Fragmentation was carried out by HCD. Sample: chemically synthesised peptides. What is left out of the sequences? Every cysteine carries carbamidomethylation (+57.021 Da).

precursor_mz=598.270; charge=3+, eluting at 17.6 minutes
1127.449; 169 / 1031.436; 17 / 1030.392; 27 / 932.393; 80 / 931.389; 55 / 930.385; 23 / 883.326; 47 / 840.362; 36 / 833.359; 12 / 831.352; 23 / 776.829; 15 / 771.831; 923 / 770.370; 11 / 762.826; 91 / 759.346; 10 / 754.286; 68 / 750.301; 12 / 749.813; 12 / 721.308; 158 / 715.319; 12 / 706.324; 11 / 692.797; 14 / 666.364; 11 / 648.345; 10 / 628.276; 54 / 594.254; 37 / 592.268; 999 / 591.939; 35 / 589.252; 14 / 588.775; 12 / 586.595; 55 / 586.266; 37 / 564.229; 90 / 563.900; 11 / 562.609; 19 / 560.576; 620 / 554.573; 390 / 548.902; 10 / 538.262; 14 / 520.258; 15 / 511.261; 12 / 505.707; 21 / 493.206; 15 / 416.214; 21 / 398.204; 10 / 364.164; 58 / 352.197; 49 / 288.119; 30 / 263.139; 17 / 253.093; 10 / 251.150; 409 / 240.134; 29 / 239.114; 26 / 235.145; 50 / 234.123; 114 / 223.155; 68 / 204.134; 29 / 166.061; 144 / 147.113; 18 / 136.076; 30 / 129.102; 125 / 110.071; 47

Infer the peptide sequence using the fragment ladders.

The precursor has m/z 598.270 and charge 3+, which gives a neutral mass of 1791.788 Da.

y ions read from the C-terminal end; the starting point is water plus a proton (19.018):
y1 147.113: +128.095 = K
y2 204.134: +57.021 = G
y3 364.164: +160.030 = C(+57.02)
y4 493.206: +129.042 = E
y5 594.254: +101.048 = T
y6 754.286: +160.032 = C(+57.02)
y7 883.326: +129.040 = E
y8 1030.392: +147.066 = F
y9 1127.449: +97.057 = P
From the final y ion to the whole peptide (MH+): 665.35 = a stretch of undetermined residues

b ladder, read from the N-terminal end, beginning with a proton (1.007):
b2 251.150: +250.143 = a gap that may be H + L/I (this step gives no order)
b3 352.197: +101.047 = T
b(n) 538.262: +186.065 = a gap that may be W, or A + D, or E + G (this step gives no order)

Given the precursor mass, the b ion at 538.262 and the y ion at 1127.449 break bonds that are 128.09 apart: K

Result: [250.143 Da]T[186.065 Da]KPFECTECGK, incomplete where a mass is shown.

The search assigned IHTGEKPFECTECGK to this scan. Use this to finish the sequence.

- IH: calculated 250.143, observed 250.143
- GE: calculated 186.064, observed 186.065
Whole peptide: calculated 1791.792 Da, measured 1791.788.

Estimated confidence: confident
Fragment ions: 592.268 precursor-H2O+++, 771.831 y13++, 560.576 y14+++, 251.150 b2, 1127.449 y9, 721.308 y12++, 129.102 y1-H2O, 762.826 y13-H2O++, 564.229 y9++, 754.286 y6, 223.155 a2, 364.164 y3, 628.276 y10++, 352.197 b3, 110.071 immonium H, 883.326 y7, 594.254 y5, 840.362 y14++, 288.119 int. TGE, 204.134 y2, 1030.392 y8, 239.114 int. HT, 831.352 y14-H2O++, 416.214 int. TGEK, 147.113 y1, 520.258 b9++, 493.206 y4, 538.262 b5, 692.797 y11++, 511.261 b9-H2O++, 715.319 b12++, 706.324 b12-H2O++, 648.345 b6-H2O